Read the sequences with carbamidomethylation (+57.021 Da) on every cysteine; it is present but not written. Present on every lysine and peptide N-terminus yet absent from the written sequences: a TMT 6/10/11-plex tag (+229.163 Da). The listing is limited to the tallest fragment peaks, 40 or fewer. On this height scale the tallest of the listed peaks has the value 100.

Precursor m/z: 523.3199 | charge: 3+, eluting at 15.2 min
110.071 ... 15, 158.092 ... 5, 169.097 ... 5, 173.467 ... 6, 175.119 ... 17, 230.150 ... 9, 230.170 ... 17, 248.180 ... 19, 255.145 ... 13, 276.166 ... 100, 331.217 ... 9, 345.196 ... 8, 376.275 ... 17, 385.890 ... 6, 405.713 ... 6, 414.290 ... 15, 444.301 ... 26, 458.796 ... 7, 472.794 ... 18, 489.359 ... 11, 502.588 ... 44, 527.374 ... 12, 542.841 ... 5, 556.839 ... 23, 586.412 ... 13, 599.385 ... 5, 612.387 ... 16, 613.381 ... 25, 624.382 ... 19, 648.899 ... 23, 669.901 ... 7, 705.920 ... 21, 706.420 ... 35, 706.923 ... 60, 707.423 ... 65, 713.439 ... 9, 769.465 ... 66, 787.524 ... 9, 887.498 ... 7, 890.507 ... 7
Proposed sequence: DIKEPALAPR
Estimated confidence: 90%
Not ruled out: -
Molecular formula: C65[13C]8H124N16[15N]2O19 | Calculated mass: 1566.9499 Da | Cleavages seen: 6 of 9 | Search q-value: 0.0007 | Source protein: Ubiquitin carboxyl-terminal hydrolase-like protein (CTHT_0026420, G0S6J3) | Species: Chaetomium thermophilum | Precursor neutral mass: 1566.938 Da | Order taken from the database: I2-E4, P5-A6
Peak identities:
110.071 ... 15 ?, 158.092 ... 5 y1-NH3, 169.097 ... 5 ?, 173.467 ... 6 ?, 175.119 ... 17 y1, 230.150 ... 9 ?, 230.170 ... 17 cleaved tag, 248.180 ... 19 ?, 255.145 ... 13 y2-NH3, 276.166 ... 100 ?, 331.217 ... 9 ?, 345.196 ... 8 b1, 376.275 ... 17 ?, 385.890 ... 6 ?, 405.713 ... 6 ?, 414.290 ... 15 ?, 444.301 ... 26 ?, 458.796 ... 7 ?, 472.794 ... 18 b4^2, 489.359 ... 11 ?, 502.588 ... 44 ?, 527.374 ... 12 ?, 542.841 ... 5 ?, 556.839 ... 23 b6^2, 586.412 ... 13 ?, 599.385 ... 5 ?, 612.387 ... 16 y9^2, 613.381 ... 25 b7^2, 624.382 ... 19 y6, 648.899 ... 23 b8^2, 669.901 ... 7 ?, 705.920 ... 21 ?, 706.420 ... 35 ?, 706.923 ... 60 ?, 707.423 ... 65 ?, 713.439 ... 9 ?, 769.465 ... 66 ?, 787.524 ... 9 ?, 887.498 ... 7 ?, 890.507 ... 7 ?

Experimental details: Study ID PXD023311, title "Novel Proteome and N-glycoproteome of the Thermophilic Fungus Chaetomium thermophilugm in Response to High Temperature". This one is from Thermochaetoides thermophila. Sample details: strain: CGMCC 3.17990; material: mycelium; medium: CCM medium; time: 3 days growth; temperature: 30, 50 and 55 °C mixed in one TMT set; fraction: 5. The proteins were cleaved with trypsin. Instrument: Q Exactive Plus (fragmentation by HCD).